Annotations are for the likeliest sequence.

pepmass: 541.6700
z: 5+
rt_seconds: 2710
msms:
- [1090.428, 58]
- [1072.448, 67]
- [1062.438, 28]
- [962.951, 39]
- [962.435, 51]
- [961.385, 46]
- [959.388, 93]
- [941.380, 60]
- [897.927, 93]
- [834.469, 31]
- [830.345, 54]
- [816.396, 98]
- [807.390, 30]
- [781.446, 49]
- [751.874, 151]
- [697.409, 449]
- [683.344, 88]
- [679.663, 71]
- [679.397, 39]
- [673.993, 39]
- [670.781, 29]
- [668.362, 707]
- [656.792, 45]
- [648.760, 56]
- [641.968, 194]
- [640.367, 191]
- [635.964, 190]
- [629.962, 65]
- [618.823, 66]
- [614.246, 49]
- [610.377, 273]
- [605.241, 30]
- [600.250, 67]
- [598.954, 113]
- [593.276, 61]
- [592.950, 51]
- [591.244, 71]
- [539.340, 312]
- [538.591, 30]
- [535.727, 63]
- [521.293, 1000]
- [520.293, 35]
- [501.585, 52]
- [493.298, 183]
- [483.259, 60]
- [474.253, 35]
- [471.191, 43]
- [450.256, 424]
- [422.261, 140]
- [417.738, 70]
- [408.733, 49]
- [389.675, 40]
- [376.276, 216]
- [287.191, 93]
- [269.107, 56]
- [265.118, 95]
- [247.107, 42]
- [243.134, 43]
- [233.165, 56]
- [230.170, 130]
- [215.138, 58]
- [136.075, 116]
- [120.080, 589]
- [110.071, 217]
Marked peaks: 376.28 -> y1 +K[TMT6plex] | 539.34 -> y2 +Y | 610.38 -> y3 +A | 697.41 -> y4 +S | 834.47 -> y5 +H | 417.74 -> y5^2 | 483.26 -> y6^2 +M | 618.82 -> y8^2 +RD | 683.34 -> y9^2 +E | 751.87 -> y10^2 +H | 501.59 -> y10^3 | 816.40 -> y11^2 +E | 897.93 -> y12^2 +Y | 598.95 -> y12^3 | 641.97 -> y13^3 +E | 679.66 -> y14^3 +I | 287.19 -> b1 +[TMT6plex]-G | 450.26 -> b2 +Y | 521.29 -> b3 +A | 668.36 -> b4 +F | 781.45 -> b5 +I | 679.40 -> y4-18 | 408.73 -> y5-18^2 | 474.25 -> y6-18^2 | 807.39 -> y11-18^2 | 422.26 -> a2 | 493.30 -> a3 | 640.37 -> a4 | 215.14 -> int. IE-28 | 243.13 -> int. IE | 269.11 -> int. MH | 110.07 -> immonium H | 120.08 -> immonium F | 136.08 -> immonium Y | 230.17 -> cleaved tag
Best match: [TMT6plex]-GYAFIEYEHERDMHSAYK[TMT6plex]
Certainty: 99%
Precursor error: -0.8 ppm; Share of listed intensity explained: 80%; Cleavages seen: 16 of 17; Protein: U1 small nuclear ribonucleoprotein 70 kDa (SNRNP70, P08621); Location: 145-162; Taxon: Homo sapiens

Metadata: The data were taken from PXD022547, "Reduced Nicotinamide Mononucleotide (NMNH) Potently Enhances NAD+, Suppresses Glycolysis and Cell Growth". organism=Homo sapiens. Protease for the digest: trypsin. Acquired on Orbitrap Fusion Lumos with HCD.